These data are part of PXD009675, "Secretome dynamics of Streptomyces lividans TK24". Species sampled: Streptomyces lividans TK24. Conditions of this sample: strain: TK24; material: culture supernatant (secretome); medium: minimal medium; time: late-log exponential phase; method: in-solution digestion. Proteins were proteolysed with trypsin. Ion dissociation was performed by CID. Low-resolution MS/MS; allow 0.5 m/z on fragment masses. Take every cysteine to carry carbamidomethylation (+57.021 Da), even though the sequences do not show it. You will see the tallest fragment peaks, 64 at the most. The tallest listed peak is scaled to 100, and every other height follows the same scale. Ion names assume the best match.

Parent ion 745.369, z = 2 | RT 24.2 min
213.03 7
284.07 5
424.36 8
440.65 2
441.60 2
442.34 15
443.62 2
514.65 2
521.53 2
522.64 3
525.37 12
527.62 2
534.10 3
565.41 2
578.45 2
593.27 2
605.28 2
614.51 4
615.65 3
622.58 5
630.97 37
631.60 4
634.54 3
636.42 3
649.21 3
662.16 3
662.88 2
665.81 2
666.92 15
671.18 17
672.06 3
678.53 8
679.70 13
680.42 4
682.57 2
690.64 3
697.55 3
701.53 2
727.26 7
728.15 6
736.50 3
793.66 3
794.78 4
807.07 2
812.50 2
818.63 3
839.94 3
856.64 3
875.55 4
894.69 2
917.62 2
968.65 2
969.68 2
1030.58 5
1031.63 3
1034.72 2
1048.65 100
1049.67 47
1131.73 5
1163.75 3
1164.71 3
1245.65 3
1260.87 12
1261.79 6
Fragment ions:
* 678.53 = y5
* 793.66 = y6 +D
* 894.69 = y7 +T
* 1048.65 = y9 +PG
* 1163.75 = y10 +D
* 1260.87 = y11 +P
* 630.97 = y11++
* 442.34 = b5
* 697.55 = b8 +PGT
* 812.50 = b9 +D
* 968.65 = b10 +R
* 1131.73 = b11 +Y
* 1245.65 = b12 +N
* 1030.58 = y9-H2O
* 424.36 = b5-H2O
* 578.45 = b7-H2O
* 671.18 = b13-H2O++
* 736.50 = prec-H2O++
* 1049.67 = y9 13C
* 1261.79 = y11 13C
Possible identities:
- GTAPDPGTDRYNLL: 0.99
Modifications: none | Cleavages seen: 9 of 13 | Species: Streptomyces lividans | Measured neutral mass: 1488.723 Da | Peptide ends: one end was not made by the enzyme